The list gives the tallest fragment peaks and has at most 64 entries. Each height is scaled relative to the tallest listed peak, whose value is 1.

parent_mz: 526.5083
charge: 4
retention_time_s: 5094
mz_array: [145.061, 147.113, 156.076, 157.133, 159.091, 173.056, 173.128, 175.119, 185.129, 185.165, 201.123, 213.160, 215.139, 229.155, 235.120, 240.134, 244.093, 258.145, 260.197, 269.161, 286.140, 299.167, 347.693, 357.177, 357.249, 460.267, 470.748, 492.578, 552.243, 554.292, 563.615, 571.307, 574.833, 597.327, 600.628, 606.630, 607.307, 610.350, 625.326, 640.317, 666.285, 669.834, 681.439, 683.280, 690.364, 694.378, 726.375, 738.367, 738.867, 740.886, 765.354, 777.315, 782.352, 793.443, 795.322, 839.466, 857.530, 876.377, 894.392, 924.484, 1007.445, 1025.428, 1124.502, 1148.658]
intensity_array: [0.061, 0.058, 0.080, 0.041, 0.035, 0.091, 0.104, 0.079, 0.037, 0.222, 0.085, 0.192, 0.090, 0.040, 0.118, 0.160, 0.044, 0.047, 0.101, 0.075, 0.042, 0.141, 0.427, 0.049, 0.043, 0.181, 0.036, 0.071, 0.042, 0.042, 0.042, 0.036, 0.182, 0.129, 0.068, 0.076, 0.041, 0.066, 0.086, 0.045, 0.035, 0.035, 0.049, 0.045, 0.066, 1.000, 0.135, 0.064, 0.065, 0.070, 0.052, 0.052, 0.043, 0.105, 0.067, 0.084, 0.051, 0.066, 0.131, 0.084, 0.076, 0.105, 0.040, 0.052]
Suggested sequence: DGLENVHGEEVMVPHWVR
Posterior probability: 0.99
Calculated monoisotopic mass: 2102.0004 Da; Precursor error: +1.8 ppm; Explained intensity: 49%; Backbone bonds with an ion: 11 of 17; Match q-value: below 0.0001; Organism: Nematostella vectensis; Measured neutral mass: 2102.004 Da; Residues whose order the peaks leave open: D1-G2, N5-V6, G8-V11, W16-V17
Fragment matches: a2+ at 145.061; Imm-W at 159.091; b2+ at 173.056; y1+ at 175.119; PH internal at 235.120; EN internal at 244.093; a3+ at 258.145; b3+ at 286.140; y4++ at 299.167; y5++ at 347.693; LEN internal at 357.177; y3+ at 460.267; y12+++ at 492.578; y14+++ at 563.615; y4+ at 597.327; y15+++ at 606.630; y11++ at 669.834; y5+ at 694.378; y12++ at 738.367; y12++ 13C at 738.867; b7+ at 765.354; y6+ at 793.443; y7+ at 924.484

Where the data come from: The sample analysed here came from Nematostella vectensis. Digestion enzyme: trypsin. The instrument in this experiment was Q Exactive; ions were fragmented by HCD.